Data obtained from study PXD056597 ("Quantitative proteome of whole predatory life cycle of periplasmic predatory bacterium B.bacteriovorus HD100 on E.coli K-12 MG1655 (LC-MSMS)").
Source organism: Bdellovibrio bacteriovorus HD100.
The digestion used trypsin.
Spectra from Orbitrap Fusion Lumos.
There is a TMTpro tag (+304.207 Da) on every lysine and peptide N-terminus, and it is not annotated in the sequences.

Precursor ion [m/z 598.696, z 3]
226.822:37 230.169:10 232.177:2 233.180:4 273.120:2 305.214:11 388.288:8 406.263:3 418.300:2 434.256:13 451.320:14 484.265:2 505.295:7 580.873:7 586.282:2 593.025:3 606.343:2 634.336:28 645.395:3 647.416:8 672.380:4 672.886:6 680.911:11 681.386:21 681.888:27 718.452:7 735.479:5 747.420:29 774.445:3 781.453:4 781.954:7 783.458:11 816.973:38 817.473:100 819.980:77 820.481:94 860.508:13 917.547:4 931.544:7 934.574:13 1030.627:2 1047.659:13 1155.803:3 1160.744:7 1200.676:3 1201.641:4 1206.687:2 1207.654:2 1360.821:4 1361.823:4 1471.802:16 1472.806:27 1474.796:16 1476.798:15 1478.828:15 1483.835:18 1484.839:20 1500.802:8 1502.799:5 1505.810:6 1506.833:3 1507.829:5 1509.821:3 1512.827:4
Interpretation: EAEIIAQAGRK
Assignment confidence: 99%
Calculated monoisotopic mass: 1793.0656 Da | Intensity explained: 27% | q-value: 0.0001 | Stretches of unproven order: A8-R10
Assigned peaks: 747.42 (b4), 634.34 (b3), 451.32 (y1), 434.26 (b1), 1047.66 (y7), 934.57 (y6), 860.51 (b5), 305.21 (tag ion), 680.91 (y10^2+), 647.42 (y3-NH3), 931.54 (b6), 718.45 (y4-NH3), 1160.74 (y8), 505.30 (b2), 580.87 (y8^2+), 672.89 (b10^2+ isotope), 735.48 (y4), 1361.82 (y10 isotope), 1360.82 (y10), 672.38 (b10^2+), 917.55 (y6-NH3), 406.26 (a1), 645.40 (y9^2+), 593.03 (prec-NH3^3+), 1030.63 (y7-NH3), 606.34 (a3)